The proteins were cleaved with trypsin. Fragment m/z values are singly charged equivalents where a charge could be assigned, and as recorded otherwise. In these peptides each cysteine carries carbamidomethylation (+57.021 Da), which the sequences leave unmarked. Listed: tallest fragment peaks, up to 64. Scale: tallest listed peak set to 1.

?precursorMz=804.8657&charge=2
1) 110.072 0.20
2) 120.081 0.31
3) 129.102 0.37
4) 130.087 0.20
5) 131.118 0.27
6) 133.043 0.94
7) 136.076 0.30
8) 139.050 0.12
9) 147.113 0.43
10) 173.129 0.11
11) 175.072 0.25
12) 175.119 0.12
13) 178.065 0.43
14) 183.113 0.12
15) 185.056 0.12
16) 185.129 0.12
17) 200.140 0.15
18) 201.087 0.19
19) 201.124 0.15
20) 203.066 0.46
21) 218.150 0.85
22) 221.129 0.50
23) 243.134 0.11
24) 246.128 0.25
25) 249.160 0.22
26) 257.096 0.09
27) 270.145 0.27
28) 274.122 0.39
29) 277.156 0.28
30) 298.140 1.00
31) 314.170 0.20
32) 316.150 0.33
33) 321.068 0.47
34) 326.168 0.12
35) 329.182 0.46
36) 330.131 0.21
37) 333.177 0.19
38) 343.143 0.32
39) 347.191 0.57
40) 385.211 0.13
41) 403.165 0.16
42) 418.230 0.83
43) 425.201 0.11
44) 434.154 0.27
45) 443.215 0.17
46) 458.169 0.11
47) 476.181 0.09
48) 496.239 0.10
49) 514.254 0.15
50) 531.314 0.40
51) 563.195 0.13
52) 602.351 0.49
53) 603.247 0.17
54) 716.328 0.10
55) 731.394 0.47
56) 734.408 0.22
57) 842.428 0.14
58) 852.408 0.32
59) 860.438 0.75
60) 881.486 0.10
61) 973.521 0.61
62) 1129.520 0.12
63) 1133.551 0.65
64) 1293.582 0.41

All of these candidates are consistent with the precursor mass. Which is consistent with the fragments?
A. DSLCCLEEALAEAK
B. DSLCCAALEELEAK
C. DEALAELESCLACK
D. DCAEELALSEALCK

A, which is DSLCCLEEALAEAK. The number of matched b and y ions is 14 for A, 9 for B, 1 for C and 1 for D.

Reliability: very strong, 99%
Fragment matches:
129.102: y1-H2O
130.087: y1-NH3
133.043: imm. C(cam)
147.113: y1
175.072: a2
185.056: b2-H2O
185.129: internal-AL
200.140: y2-H2O
201.087: internal-EA
201.124: y2-NH3
203.066: b2
218.150: y2
243.134: internal-LE
246.128: internal-LC-CO
274.122: internal-LC
298.140: b3-H2O
314.170: internal-EAL
316.150: b3
321.068: internal-CC
329.182: y3-H2O
330.131: internal-EEA
347.191: y3
385.211: internal-EALA
403.165: internal-CLE
418.230: y4
434.154: internal-LCC
443.215: internal-LEEA
458.169: b4-H2O
476.181: b4
531.314: y5
563.195: internal-CCLE
602.351: y6
731.394: y7
842.428: y8-H2O
860.438: y8
973.521: y9
1133.551: y10
1293.582: y11